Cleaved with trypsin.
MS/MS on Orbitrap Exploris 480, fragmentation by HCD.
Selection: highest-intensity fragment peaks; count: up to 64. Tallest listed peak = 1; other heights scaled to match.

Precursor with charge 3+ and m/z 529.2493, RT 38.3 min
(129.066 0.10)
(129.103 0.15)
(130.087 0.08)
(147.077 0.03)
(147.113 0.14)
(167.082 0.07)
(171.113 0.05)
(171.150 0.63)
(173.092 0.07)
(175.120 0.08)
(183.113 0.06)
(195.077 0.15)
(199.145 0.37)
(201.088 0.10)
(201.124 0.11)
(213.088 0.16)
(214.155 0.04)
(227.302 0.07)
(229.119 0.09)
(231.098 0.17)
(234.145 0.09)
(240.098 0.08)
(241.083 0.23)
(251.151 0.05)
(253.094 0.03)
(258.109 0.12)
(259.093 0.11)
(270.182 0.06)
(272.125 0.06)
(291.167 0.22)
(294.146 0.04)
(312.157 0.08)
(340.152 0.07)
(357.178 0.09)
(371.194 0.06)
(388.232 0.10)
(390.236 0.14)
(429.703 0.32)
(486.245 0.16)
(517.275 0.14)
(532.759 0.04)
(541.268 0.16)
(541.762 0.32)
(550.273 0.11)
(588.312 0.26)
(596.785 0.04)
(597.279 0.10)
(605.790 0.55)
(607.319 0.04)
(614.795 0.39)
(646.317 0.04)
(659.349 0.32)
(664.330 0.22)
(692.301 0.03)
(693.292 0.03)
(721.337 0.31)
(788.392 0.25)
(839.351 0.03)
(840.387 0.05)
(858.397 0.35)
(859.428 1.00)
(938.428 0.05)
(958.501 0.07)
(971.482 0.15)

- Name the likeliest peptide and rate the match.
  * EEVEQLHDSEVGSK (99%)

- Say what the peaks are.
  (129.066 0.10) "unknown"
(129.103 0.15) "y1-H2O"
(130.087 0.08) "y1-NH3"
(147.077 0.03) "unknown"
(147.113 0.14) "y1"
(167.082 0.07) "unknown"
(171.113 0.05) "unknown"
(171.150 0.63) "unknown"
(173.092 0.07) "unknown"
(175.120 0.08) "unknown"
(183.113 0.06) "unknown"
(195.077 0.15) "unknown"
(199.145 0.37) "unknown"
(201.088 0.10) "unknown"
(201.124 0.11) "internal-EV-CO"
(213.088 0.16) "unknown"
(214.155 0.04) "unknown"
(227.302 0.07) "unknown"
(229.119 0.09) "internal-EV"
(231.098 0.17) "a2"
(234.145 0.09) "y2"
(240.098 0.08) "internal-EQ-H2O"
(241.083 0.23) "b2-H2O"
(251.151 0.05) "internal-LH"
(253.094 0.03) "internal-HD"
(258.109 0.12) "internal-EQ"
(259.093 0.11) "b2"
(270.182 0.06) "unknown"
(272.125 0.06) "unknown"
(291.167 0.22) "y3"
(294.146 0.04) "unknown"
(312.157 0.08) "unknown"
(340.152 0.07) "b3-H2O"
(357.178 0.09) "internal-VEQ"
(371.194 0.06) "internal-EQL"
(388.232 0.10) "unknown"
(390.236 0.14) "y4"
(429.703 0.32) "y8++"
(486.245 0.16) "y9++"
(517.275 0.14) "unknown"
(532.759 0.04) "unknown"
(541.268 0.16) "y10-H2O++"
(541.762 0.32) "y10-NH3++"
(550.273 0.11) "y10++"
(588.312 0.26) "unknown"
(596.785 0.04) "unknown"
(597.279 0.10) "unknown"
(605.790 0.55) "y11-H2O++"
(607.319 0.04) "unknown"
(614.795 0.39) "y11++"
(646.317 0.04) "unknown"
(659.349 0.32) "unknown"
(664.330 0.22) "y12++"
(692.301 0.03) "unknown"
(693.292 0.03) "unknown"
(721.337 0.31) "y7"
(788.392 0.25) "unknown"
(839.351 0.03) "unknown"
(840.387 0.05) "y8-H2O"
(858.397 0.35) "y8"
(859.428 1.00) "unknown"
(938.428 0.05) "unknown"
(958.501 0.07) "unknown"
(971.482 0.15) "y9"

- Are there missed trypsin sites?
  No missed sites.

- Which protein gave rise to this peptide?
  F9H16.4 protein (F9H16.4, Q9SYP0), residues 170 to 183; number of other genes with the same peptide: 5.

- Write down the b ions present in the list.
  b2.